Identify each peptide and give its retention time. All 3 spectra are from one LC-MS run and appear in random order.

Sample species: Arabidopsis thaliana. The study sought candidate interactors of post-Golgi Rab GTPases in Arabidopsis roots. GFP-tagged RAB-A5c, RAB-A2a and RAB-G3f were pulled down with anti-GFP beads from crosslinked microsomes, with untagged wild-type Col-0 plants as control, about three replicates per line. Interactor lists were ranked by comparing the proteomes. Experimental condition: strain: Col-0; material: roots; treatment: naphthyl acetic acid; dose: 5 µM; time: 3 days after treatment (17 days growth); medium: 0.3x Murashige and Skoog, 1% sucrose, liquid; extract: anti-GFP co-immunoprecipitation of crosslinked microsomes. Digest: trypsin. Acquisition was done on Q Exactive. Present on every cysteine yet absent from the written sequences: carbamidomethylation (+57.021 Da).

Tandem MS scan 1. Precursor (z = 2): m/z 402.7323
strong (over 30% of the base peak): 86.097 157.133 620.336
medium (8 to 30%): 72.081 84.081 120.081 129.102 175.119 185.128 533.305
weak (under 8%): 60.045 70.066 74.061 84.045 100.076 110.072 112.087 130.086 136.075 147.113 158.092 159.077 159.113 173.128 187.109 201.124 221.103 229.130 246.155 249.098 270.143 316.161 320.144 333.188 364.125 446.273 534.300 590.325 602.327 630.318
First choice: ALSSLSAR
Conf.: 99%
Also possible: n/a
Ion assignments: immonium L/I at 86.097 | a2 at 157.133 | y6 at 620.336 | y1 at 175.119 | b2 at 185.128 | y5 at 533.305 | y3 at 333.188 | y4 at 446.273 | y3-NH3 at 316.161 | internal LS-CO at 173.128 | y1-NH3 at 158.092 | immonium S at 60.045 | y6-H2O at 602.327 | y2-NH3 at 229.130 | internal SA at 159.077 | internal LS at 201.124 | immonium R-NH3 at 112.087 | y2 at 246.155
Eluted at 26.4 min

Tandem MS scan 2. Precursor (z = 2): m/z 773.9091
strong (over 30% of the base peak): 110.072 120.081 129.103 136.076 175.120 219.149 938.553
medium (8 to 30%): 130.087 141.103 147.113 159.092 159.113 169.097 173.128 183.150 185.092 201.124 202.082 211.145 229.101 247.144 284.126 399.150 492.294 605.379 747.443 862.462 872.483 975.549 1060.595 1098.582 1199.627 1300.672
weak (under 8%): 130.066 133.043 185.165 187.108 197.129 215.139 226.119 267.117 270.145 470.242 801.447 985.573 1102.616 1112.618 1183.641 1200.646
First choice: FVTTCYGIIGFIR
Conf.: 99%
Also possible: n/a
Ion assignments: immonium F at 120.081 | immonium Y at 136.076 | a2 at 219.149 | y1 at 175.120 | y8 at 938.553 | y11 at 1300.672 | y9 at 1098.582 | internal VT at 201.124 | y10 at 1199.627 | y5 at 605.379 | b2 at 247.144 | internal VT-CO at 173.128 | y4 at 492.294 | immonium C(cam) at 133.043
Eluted at 79.1 min

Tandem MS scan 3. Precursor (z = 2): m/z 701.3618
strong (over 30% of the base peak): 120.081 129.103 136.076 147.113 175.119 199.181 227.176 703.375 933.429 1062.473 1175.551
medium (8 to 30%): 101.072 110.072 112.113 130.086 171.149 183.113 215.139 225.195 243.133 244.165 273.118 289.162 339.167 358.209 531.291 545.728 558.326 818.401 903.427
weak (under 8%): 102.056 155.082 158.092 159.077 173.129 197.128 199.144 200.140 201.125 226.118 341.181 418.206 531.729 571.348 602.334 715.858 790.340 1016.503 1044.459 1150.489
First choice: LLLEDDTAIENR
Conf.: 99%
Also possible: n/a
Ion assignments: a2 at 199.181 | b2 at 227.176 | y9 at 1062.473 | y8 at 933.429 | y10 at 1175.551 | y1 at 175.119 | y6 at 703.375 | y7 at 818.401 | y2 at 289.162 | internal LE-CO at 215.139 | internal LE at 243.133 | y4 at 531.291 | y3 at 418.206 | immonium E at 102.056 | y1-NH3 at 158.092 | y9-H2O at 1044.459
Eluted at 52.0 min